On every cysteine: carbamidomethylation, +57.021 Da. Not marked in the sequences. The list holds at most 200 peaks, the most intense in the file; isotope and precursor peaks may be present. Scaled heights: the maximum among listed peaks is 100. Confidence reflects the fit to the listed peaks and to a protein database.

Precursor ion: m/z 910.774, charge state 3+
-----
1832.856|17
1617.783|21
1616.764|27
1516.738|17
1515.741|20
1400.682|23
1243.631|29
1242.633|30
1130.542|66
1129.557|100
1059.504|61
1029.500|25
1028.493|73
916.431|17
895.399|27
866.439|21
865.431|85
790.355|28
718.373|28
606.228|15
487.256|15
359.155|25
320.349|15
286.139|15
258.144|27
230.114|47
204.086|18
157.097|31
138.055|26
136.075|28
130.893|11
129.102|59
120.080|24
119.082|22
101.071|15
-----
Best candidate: GVTQEVDGLSQTDGTLTYFDKVDKN, probability 0.90
Modified residues: none
Elemental formula: C117H184N30O45
Monoisotopic mass: 2729.3032 Da
Backbone bonds with an ion: 11 of 24
Measured neutral mass: 2729.300 Da
Residues whose order the peaks leave open: G1-V2, Q4-L9, S10-Q11, G14-T15, D20-N25
Identified fragments:
Imm-Q	101.071
Imm-F	120.080
a(2)	129.102
Imm-Y	136.075
b(2)	157.097
int TQ	230.114
b(3)	258.144
int DGL	286.139
y(3)-NH3	359.155
y(6)	718.373
y(7)	865.431
y(7) isotope	866.439
y(16)(2+)	916.431
y(8)	1028.493
y(8) isotope	1029.500
y(9)	1129.557
y(10)	1242.633
y(10) isotope	1243.631
y(12)	1400.682
y(13)	1515.741
y(13) isotope	1516.738
y(14)	1616.764

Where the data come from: The sample was taken from Homo sapiens. Sample details: extract: diGly (K-epsilon-GG) ubiquitin remnant enrichment; method: triplex SILAC (light/medium/heavy), basic reversed-phase fractionation, Q Exactive; silac mix: light lenalidomide 1 uM, medium lenalidomide 0.1 uM, heavy DMSO; fraction: 8. Dissociation method: HCD.